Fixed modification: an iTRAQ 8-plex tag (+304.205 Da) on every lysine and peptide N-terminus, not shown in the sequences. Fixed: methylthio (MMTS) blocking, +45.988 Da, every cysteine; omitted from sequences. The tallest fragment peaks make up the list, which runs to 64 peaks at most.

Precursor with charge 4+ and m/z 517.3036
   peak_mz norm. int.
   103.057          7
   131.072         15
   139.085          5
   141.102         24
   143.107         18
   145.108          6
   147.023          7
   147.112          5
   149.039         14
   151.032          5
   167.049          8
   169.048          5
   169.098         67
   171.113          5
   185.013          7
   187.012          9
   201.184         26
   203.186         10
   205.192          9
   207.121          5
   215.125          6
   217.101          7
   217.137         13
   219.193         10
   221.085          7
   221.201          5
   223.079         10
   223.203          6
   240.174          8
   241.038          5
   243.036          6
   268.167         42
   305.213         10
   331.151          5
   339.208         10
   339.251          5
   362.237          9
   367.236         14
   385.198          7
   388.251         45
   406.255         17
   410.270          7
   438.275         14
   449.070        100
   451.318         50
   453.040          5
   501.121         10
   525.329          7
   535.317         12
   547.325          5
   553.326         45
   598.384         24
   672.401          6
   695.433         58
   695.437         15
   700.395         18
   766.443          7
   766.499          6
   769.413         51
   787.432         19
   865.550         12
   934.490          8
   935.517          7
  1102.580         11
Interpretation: TFFSFPAVVAPFK (very strong, 99%)
Molecular formula: C89[13C]14H152N20[15N]2O22
Error: -0.4 ppm
Intensity explained: 31%
Cleavages seen: 10 of 12
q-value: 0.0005
Measured neutral mass: 2065.185 Da
Order not shown by the fragments: P6-A7, V9-A10
Fragment ions: 451.318 y1, 598.384 y2, 695.437 y3, 865.550 y5, 406.255 b1, 553.326 b2, 700.395 b3, 787.432 b4, 934.490 b5, 1102.580 b7, 535.317 b2-H2O, 769.413 b4-H2O, 525.329 a2, 672.401 a3, 305.213 cleaved tag

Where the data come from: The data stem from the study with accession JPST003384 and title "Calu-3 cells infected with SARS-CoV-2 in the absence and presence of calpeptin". Sample from Homo sapiens. The sample: strain: Calu-3; material: cells. Cleaved with trypsin. The instrument in this experiment was TripleTOF 5600.